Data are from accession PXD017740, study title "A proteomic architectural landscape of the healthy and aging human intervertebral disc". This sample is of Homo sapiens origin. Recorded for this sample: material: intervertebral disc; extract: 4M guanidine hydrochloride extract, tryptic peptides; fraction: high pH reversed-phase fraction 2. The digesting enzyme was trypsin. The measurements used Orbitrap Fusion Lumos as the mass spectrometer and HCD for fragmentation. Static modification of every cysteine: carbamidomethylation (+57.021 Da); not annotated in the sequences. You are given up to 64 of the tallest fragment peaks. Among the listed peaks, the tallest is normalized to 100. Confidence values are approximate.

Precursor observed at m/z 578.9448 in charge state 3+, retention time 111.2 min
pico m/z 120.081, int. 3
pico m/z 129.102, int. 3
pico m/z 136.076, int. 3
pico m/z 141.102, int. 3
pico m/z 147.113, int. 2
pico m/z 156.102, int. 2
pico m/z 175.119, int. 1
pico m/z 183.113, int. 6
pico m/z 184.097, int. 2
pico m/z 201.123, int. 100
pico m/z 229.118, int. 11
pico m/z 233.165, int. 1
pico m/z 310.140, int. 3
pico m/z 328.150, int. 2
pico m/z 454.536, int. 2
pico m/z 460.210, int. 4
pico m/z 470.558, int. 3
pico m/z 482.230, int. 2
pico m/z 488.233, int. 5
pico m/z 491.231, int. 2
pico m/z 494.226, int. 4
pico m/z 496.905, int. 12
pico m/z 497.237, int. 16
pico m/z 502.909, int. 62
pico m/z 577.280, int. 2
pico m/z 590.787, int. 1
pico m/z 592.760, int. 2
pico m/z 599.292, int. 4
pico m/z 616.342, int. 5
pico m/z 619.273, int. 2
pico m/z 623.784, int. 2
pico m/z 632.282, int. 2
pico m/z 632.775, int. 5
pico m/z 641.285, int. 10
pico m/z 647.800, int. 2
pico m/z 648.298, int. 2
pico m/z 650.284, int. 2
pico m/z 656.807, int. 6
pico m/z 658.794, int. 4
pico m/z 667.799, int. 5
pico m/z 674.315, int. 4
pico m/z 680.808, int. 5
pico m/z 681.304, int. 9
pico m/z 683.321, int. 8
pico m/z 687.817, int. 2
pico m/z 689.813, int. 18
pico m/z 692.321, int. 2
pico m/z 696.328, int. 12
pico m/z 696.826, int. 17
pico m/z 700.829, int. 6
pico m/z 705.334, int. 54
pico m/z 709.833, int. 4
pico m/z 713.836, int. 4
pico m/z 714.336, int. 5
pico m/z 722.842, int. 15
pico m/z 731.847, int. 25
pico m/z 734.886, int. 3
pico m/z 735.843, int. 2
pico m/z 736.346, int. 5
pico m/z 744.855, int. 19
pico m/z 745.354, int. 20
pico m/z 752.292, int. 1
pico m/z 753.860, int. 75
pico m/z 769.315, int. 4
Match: DLPPDTTLLDLQNNK and a calcium ion in place of two protons (+37.947 Da), position not fixed by the fragments
Estimated probability: 0.90
Alternatives: none
From protein: Decorin (DCN, P07585) | Residues: 78-92 | Protein's organism: Homo sapiens
Annotation:
- y1-H2O, 129.102
- y1, 147.113
- a2, 201.123
- b2, 229.118
- internal PPD, 310.140
- y12^3, 470.558
- y13^3, 502.909
- y10^2, 599.292
- y5, 616.342
- y11-H2O^2, 647.800
- y11-NH3^2, 648.298
- y11^2, 656.807
- y12-H2O^2, 696.328
- y12-NH3^2, 696.826
- y12^2, 705.334
- y13-H2O^2, 744.855
- y13-NH3^2, 745.354
- y6-NH3, 752.292
- y13^2, 753.860
- y6, 769.315